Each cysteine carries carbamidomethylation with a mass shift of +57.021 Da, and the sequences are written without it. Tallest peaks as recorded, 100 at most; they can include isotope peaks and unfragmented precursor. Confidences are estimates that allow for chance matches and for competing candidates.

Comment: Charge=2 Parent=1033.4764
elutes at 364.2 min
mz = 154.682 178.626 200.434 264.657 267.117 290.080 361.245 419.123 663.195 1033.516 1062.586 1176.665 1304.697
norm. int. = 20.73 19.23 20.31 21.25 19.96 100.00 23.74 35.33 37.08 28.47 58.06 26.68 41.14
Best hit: CEEEDVEISEDALSVLTK
Confidence: highly likely, 90%
Chemical formula: C85H140N20O37S
Calculated monoisotopic mass: 2064.9409 Da
Precursor error: -1.3 ppm
Bond coverage: 5 of 17
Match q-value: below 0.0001
Residues the ladder does not order: C1-E2, E4-D5, E7-V15, L16-K18
Identified fragments:
290.080: b2
361.245: y3
419.123: b3
663.195: b5
1304.697: y12

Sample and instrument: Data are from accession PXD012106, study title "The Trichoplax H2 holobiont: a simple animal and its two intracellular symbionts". The sample originates from Trichoplax sp. H2. The digest was prepared with trypsin. Instrument and fragmentation method: Q Exactive, HCD.